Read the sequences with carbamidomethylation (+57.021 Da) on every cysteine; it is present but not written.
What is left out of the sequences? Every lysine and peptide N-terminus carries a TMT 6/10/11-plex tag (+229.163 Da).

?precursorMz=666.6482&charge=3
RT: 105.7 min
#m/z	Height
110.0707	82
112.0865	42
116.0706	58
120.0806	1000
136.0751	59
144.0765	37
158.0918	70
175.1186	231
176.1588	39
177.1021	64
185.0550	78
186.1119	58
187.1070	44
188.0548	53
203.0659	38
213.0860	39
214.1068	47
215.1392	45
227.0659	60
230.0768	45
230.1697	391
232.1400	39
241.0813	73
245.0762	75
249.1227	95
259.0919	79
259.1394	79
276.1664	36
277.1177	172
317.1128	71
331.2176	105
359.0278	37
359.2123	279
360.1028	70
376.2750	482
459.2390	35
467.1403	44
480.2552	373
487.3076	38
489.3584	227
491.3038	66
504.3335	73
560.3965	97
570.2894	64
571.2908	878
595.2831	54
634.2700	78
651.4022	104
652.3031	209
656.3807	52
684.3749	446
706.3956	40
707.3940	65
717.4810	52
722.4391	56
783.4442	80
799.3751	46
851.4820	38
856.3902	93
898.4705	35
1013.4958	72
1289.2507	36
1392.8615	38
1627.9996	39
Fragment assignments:
imm. R-NH3	112.0865
imm. F	120.0806
y1-NH3	158.0918
y1	175.1186
internal PD	213.0860
internal DE-H2O	227.0659
internal GDG	230.0768
whole tag	230.1697
internal DE	245.0762
internal FT	249.1227
y2-NH3	259.1394
y2	276.1664
a1	331.2176
b1	359.2123
internal DDE	360.1028
y4	480.2552
b3	571.2908
y5	595.2831
y6	652.3031
a4	656.3807
b4	684.3749
b5	783.4442
y7	799.3751
y8	856.3902
b6	898.4705
b7	1013.4958
Proposed sequence: EPDLVDDEGFGDGFTR
Certainty: 0.99
Theoretical neutral mass: 1996.9217 Da | Precursor mass error: +0.5 ppm | Intensity explained: 64% | Source protein: 2-oxoglutarate and iron-dependent oxygenase domain-containing protein 2 (OGFOD2, Q6N063) | Residues: 323-338 | Species: Homo sapiens | Measured neutral mass: 1996.923 Da

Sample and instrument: Sample source (organism): Homo sapiens. Conditions of this sample: strain: KKU-100; material: biliary tract cancer cells; extract: whole proteome. Peptides were produced with trypsin as the protease. Analysis was carried out on Q Exactive.